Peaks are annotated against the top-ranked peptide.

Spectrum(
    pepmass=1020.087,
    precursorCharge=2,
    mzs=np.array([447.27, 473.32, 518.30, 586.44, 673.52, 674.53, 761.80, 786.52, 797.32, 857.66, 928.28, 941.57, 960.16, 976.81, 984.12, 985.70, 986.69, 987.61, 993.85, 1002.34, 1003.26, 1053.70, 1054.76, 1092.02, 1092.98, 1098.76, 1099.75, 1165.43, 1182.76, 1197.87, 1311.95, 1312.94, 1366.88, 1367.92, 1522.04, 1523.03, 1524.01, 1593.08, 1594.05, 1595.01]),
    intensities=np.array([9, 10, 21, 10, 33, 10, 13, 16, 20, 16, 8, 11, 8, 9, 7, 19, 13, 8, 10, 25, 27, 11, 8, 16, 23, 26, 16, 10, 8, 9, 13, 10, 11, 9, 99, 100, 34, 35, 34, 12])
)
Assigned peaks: 473.32 y4; 586.44 y5 +L; 673.52 y6 +S; 786.52 y7 +L; 857.66 y8 +A; 985.70 y9 +Q; 1098.76 y10 +L; 1197.87 y11 +V; 1311.95 y12 +N; 1522.04 y14 +PL; 761.80 y14++; 1593.08 y15 +A; 797.32 y15++; 928.28 y17++ +YV; 976.81 y18++ +P; 447.27 b4; 518.30 b5 +A; 941.57 b9; 1182.76 b11 +LQ; 1366.88 b13 +AL; 674.53 y6 M+1; 986.69 y9 M+1; 1099.75 y10 M+1; 1312.94 y12 M+1; 1367.92 b13 M+1; 1523.03 y14 M+1; 1594.05 y15 M+1
Match: SPYVAPLNVLQALSLQGLR (0.99)
Monoisotopic mass: 2038.1575 Da; Explained intensity: 75%; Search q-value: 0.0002; Order not shown by the fragments: Y3-V4, P6-L7, Q16-R19

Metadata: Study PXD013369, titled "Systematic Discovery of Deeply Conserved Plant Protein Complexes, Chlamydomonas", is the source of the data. The sample was sourced from Chlamydomonas reinhardtii. Digested with trypsin. Expect fragment mass errors of up to 0.5 m/z.